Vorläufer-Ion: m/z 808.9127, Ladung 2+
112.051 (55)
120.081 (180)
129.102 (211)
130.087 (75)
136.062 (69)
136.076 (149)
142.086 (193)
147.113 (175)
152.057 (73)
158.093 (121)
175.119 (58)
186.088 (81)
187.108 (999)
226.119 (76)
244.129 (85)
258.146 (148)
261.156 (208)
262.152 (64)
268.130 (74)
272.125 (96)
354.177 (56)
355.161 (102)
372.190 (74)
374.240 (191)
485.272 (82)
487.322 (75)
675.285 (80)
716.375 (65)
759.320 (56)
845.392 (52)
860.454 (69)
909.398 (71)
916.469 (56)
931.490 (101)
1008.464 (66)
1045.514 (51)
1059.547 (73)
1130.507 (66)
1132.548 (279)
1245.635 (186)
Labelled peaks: 129.102 -> y1-H2O; 130.087 -> y1-NH3; 147.113 -> y1; 158.093 -> a2; 186.088 -> b2; 244.129 -> y2-NH3; 258.146 -> int. AK[Carboxymethyl]; 261.156 -> y2; 354.177 -> b3-H2O; 355.161 -> b3-NH3; 372.190 -> b3; 374.240 -> y3; 485.272 -> b4; 487.322 -> y4; 716.375 -> y12 2+; 916.469 -> y8; 1045.514 -> y9; 1130.507 -> b10; 1132.548 -> y10; 1245.635 -> y11
Suggested sequence: NAK[Carboxymethyl]LSEEDNAILNK
Probability correct: 75%
Precursor neutral mass: 1615.811 Da

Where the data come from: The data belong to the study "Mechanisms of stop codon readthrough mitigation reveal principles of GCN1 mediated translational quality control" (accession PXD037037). The study covers Caenorhabditis elegans and Homo sapiens. Digest: trypsin. Fragment spectra were generated by HCD and measured on Q Exactive HF.